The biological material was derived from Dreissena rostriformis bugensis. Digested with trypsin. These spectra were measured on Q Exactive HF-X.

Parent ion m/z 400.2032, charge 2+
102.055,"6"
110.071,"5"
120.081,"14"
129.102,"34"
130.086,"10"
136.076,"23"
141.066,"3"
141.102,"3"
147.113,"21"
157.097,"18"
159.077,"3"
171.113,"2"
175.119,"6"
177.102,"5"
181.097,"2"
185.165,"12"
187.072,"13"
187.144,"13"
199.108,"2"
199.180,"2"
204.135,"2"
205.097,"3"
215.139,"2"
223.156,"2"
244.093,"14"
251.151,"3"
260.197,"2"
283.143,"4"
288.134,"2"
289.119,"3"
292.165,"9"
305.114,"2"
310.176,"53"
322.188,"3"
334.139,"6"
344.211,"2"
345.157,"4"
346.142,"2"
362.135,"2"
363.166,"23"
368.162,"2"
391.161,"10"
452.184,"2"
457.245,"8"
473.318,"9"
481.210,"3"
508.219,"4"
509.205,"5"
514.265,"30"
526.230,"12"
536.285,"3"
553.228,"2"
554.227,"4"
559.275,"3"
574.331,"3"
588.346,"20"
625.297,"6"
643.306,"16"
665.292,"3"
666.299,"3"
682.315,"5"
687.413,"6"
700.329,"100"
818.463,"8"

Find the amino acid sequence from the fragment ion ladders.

The precursor has m/z 400.2032 and charge 2+, which gives a neutral mass of 798.392 Da.

y ladder from the C-terminus, baseline water + proton = 19.018:
y1 147.113: +128.095 = K
y2 310.176: +163.063 = Y
y3 457.245: +147.069 = F
y4 514.265: +57.020 = G
y5 643.306: +129.041 = E
y6 700.329: +57.023 = G
Gap between the last y ion and the whole peptide (MH+): 99.07 = V

The match is VGEGFYK (calculated mass 798.391 Da).

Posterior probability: 0.99
Fragment matches: 102.06 (E immonium); 120.08 (F immonium); 129.10 (a2+); 130.09 (y1-NH3+); 136.08 (Y immonium); 147.11 (y1+); 157.10 (b2+); 159.08 (int. GE-CO); 177.10 (int. GF-CO); 187.07 (int. GE); 205.10 (int. GF); 244.09 (int. GEG); 292.17 (y2-H2O+); 310.18 (y2+); 334.14 (int. EGF); 368.16 (int. GFY); 391.16 (int. GEGF); 457.25 (y3+); 514.27 (y4+); 625.30 (y5-H2O+); 643.31 (y5+); 682.32 (y6-H2O+); 700.33 (y6+)